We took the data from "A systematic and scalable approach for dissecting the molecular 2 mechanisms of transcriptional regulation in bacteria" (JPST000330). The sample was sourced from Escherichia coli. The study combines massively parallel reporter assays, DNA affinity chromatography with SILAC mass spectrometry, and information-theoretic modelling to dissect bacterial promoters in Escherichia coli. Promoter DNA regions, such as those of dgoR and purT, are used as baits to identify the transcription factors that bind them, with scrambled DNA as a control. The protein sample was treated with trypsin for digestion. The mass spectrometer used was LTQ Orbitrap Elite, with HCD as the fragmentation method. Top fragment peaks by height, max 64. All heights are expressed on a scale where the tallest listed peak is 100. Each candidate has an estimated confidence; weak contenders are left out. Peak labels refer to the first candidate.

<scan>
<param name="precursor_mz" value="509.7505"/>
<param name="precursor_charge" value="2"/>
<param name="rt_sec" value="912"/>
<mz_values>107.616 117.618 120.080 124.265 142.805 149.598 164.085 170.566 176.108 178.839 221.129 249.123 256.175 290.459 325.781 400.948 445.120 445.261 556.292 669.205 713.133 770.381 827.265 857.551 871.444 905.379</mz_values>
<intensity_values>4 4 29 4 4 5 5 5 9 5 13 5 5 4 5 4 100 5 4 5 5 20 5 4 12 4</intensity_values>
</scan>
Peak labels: immonium F (120.080), a2 (221.129), b2 (249.123), y2 (256.175), y5 (556.292), y7 (770.381)
Best candidate: FTDVNGETK[Label:13C(6)15N(2)]
Confidence: tentative, 50%